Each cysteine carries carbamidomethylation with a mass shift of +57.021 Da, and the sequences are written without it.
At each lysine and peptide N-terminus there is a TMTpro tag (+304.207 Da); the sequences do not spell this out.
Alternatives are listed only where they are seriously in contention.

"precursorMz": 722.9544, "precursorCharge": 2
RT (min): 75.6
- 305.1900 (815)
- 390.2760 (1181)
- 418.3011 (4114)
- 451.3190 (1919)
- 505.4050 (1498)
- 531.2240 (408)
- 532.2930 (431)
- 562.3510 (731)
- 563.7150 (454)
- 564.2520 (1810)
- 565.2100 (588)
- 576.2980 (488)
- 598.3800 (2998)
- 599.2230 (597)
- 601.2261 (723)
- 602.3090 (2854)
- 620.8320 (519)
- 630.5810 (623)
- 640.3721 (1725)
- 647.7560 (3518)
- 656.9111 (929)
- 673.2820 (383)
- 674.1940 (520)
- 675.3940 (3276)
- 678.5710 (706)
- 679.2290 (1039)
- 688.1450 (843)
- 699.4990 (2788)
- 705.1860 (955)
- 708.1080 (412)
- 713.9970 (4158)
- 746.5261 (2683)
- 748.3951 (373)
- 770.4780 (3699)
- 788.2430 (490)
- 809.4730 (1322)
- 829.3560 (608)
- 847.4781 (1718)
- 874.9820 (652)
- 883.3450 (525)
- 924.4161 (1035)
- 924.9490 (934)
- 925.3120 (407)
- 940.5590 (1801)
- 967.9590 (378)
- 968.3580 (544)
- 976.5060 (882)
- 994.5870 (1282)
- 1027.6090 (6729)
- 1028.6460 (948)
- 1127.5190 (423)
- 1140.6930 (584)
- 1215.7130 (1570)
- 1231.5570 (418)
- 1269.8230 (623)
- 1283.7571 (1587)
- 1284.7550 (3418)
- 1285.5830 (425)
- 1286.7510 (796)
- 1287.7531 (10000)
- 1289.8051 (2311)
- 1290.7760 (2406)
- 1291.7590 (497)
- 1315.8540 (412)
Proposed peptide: ISGIATFK
ID confidence: 99%
Monoisotopic mass: 1443.8946 Da | Precursor mass error: -0.3 ppm | Explained intensity: 24% | Cleavages seen: 6 of 7 | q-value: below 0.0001 | Source protein: Putative ABC transporter integral membrane protein (KY5_3311c, A0A291Q9F4) | Residues: 181-188 | Protein's organism: Streptomyces formicae | Measured neutral mass: 1443.894 Da | Order not shown by the fragments: A5-T6
Peak assignments: 1027.6090 (y7) | 418.3011 (b1) | 770.4780 (y4) | 598.3800 (y2) | 451.3190 (y1) | 940.5590 (y6) | 994.5870 (b7) | 562.3510 (b3)

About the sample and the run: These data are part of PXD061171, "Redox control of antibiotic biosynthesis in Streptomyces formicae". The sample was taken from Streptomyces formicae. Recorded for this sample: material: whole-cell biomass; medium: SFM agar; time: 5 days growth. Digestion was done with trypsin. For these measurements the instrument was Orbitrap Eclipse and fragmentation was done by CID.